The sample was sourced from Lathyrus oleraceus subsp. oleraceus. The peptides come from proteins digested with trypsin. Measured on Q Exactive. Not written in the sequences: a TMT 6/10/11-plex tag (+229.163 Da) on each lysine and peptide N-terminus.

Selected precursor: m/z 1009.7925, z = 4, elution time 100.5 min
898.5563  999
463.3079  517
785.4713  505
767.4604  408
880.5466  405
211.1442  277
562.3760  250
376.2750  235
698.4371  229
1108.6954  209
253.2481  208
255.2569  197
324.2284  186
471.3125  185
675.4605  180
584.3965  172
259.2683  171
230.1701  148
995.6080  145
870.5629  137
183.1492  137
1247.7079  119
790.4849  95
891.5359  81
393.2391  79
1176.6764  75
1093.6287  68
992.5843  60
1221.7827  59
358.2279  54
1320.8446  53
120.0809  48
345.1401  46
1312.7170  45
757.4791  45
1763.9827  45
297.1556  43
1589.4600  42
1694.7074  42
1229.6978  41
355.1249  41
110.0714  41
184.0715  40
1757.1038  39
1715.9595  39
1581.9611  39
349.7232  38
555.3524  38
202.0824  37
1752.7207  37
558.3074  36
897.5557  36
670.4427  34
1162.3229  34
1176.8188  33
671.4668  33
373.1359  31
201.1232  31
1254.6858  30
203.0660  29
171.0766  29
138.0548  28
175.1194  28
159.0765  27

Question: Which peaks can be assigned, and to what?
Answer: y1 (376.28) | y2 (463.31) | y3 (562.38) | y4 (675.46) | y5 (790.48) | y6 (891.54) | y7 (992.58) | y8 (1093.63) | b2 (358.23) | b3 (471.31) | b4 (584.40) | b5 (698.44) | b6 (785.47) | b7 (898.56) | b8 (995.61) | b9 (1108.70) | b10 (1221.78) | b11 (1320.84) | y10-CH4SO (1247.71) | b6-H2O (767.46) | b7-H2O (880.55) | a5 (670.44) | a6 (757.48) | a7 (870.56) | internal SA (159.08) | internal LP-CO (183.15) | internal NS-H2O (184.07) | internal SL (201.12) | internal NS (202.08) | internal SD (203.07) | internal LP (211.14) | internal LPL (324.23) | internal ADSA (345.14) | internal DEGA (373.14) | tag ion (230.17)

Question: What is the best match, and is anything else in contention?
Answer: {"GALLNSLPLLVNSLTSSDEGADSAAVAM[Oxidation]TTTDLVSK": "near certain, 99%"}

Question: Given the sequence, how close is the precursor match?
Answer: The theoretical value, m/z 1009.7908, yields a relative error of +1.7 ppm.